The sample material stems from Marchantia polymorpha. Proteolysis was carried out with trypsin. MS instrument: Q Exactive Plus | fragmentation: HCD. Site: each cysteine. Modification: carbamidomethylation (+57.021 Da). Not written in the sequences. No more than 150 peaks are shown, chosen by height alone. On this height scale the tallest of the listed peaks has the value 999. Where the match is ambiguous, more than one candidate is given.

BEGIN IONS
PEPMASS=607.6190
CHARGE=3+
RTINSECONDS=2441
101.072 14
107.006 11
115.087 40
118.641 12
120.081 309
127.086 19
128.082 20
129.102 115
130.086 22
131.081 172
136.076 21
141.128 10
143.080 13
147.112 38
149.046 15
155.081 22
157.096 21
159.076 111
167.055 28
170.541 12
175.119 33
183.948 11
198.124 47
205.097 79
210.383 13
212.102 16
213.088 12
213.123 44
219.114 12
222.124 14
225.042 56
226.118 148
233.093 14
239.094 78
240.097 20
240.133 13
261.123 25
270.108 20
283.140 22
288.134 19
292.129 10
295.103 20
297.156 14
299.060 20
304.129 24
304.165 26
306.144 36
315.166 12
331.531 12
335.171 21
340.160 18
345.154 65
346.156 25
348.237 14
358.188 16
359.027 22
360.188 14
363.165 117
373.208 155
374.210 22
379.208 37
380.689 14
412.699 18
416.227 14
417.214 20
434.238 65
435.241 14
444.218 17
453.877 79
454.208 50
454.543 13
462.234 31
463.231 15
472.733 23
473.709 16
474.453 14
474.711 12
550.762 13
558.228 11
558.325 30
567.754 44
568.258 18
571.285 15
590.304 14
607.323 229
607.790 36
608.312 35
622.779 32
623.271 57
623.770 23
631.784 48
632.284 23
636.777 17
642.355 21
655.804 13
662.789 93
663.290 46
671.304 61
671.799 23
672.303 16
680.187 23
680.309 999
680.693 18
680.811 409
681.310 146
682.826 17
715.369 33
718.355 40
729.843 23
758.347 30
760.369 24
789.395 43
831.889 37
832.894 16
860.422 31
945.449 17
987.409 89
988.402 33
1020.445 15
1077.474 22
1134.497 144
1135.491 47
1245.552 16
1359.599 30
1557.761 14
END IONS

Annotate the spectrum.
147.112 y1 +K | 373.208 y3 +PE | 558.325 y5 +GK | 718.355 y6 +C | 789.395 y7 +A | 860.422 y8 +A | 1020.445 y9 +C | 1077.474 y10 +G | 1134.497 y11 +G | 567.754 y11(2+) | 631.784 y12(2+) +Q | 1359.599 y13 +P | 680.309 y13(2+) | 729.843 y14(2+) +V | 758.347 y15(2+) +G | 831.889 y16(2+) +F | 159.076 b2 +SA | 306.144 b3 +F | 363.165 b4 +G | 462.234 b5 +V | 129.102 y1-H2O | 130.086 y1-NH3 | 622.779 y12-H2O(2+) | 623.271 y12-NH3(2+) | 671.304 y13-H2O(2+) | 288.134 b3-H2O | 345.154 b4-H2O | 444.218 b5-H2O | 131.081 a2 | 335.171 a4 | 434.238 a5 | 115.087 int. AA-CO | 143.080 int. AA | 157.096 int. GV | 198.124 int. PQ-CO | 205.097 int. FG | 219.114 int. AF | 226.118 int. PQ | 283.140 int. PQG | 304.165 int. FGV | 340.160 int. PQGG | 346.156 int. CGK | 101.072 imm Q | 120.081 imm F | 374.210 y3 isotope | 435.241 a5 isotope | 568.258 y11(2+) isotope | 623.770 y12-NH3(2+) isotope | 632.284 y12(2+) isotope | 680.811 y13(2+) isotope | 681.310 y13(2+) 2nd isotope | 1135.491 y11 isotope

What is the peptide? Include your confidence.
SAFGVPQGGCAACGKPEK [0.99]